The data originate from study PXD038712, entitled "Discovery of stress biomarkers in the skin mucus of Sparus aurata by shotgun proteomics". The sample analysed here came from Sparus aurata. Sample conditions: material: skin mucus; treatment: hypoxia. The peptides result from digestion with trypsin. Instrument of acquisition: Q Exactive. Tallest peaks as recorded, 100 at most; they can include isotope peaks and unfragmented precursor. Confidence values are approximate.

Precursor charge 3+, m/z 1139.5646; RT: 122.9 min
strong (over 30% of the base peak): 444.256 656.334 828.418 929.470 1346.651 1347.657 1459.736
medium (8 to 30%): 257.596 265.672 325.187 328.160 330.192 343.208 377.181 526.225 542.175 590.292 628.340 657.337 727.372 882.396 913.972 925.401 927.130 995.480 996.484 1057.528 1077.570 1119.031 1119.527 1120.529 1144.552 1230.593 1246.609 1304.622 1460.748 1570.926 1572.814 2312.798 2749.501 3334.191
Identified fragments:
- 343.208: y3 +PAR
- 444.256: y4 +T
- 656.334: y6 +PD
- 727.372: y7 +A
- 828.418: y8 +T
- 929.470: y9 +T
- 1057.528: y10 +Q
- 1144.552: y11 +S
- 1346.651: y13 +TT
- 1459.736: y14 +L
- 1572.814: y15 +I
- 377.181: b3 +YNV
- 590.292: b5 +NV
- 882.396: b7 +YE
- 995.480: b8 +L
- 325.187: internal PNL
- 328.160: internal NVN
- 526.225: internal PDQGQ
- 657.337: y6 13C
- 996.484: b8 13C
- 1347.657: y13 13C
- 1460.748: y14 13C
Ranking:
1) YNVNVYELPDQGQPNLILTTSQTTAPDTPAR (fairly confident, 90%)
Modified residues: none
Molecular formula: C149H234N40O52
Calculated mass: 3415.6896 Da
Precursor error: -5.2 ppm
Cleavages seen: 15 of 30
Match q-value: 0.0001
From protein: Fibronectin (FN1, A0A671XN03)